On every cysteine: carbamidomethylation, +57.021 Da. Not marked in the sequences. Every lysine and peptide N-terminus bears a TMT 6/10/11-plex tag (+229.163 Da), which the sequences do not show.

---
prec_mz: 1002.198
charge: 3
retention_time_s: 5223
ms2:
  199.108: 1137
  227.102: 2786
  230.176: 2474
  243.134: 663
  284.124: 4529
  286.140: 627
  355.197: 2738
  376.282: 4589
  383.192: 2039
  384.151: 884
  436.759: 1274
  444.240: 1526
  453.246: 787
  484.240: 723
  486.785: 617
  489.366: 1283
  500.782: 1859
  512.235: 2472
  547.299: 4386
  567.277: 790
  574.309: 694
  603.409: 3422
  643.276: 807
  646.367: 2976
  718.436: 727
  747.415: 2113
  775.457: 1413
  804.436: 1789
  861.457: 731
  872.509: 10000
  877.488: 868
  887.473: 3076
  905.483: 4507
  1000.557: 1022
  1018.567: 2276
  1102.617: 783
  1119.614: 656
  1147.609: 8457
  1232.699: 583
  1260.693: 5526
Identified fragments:
int. PE-28 199.108
int. PE 227.102
int. IE 243.134
int. PEG 284.124
int. EGV 286.140
y1 376.282
int. PEGV 383.192
int. PGDN 384.151
y6^2 436.759
y2 489.366
int. PEGVE 512.235
b3 547.299
y3 603.409
b4 646.367
y4 718.436
b5 747.415
y5 775.457
b6 804.436
y6 872.509
a7 877.488
b7-18 887.473
b7 905.483
b8-18 1000.557
b8 1018.567
y8 1102.617
a9 1119.614
b9 1147.609
a10 1232.699
b10 1260.693
Candidate peptides:
1. TTDVTGTIELPEGVEMVMPGDNIK, confident
Modifications: only the fixed ones | Chemical formula: C124[13C]8H220N28[15N]2O44S2 | Explained intensity: 85% | Backbone bonds with an ion: 15 of 23 | Protein match: Elongation factor Tu (tufA, P0A6N3) | Position in protein: 335-358 | Organism: Escherichia coli

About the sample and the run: The material is from Escherichia coli. Experimental condition: strain: DH5-alpha; material: cell lysate digest; medium: LB broth. enzyme=trypsin. Mass spectrometer: Orbitrap Fusion. Fragmentation method: HCD.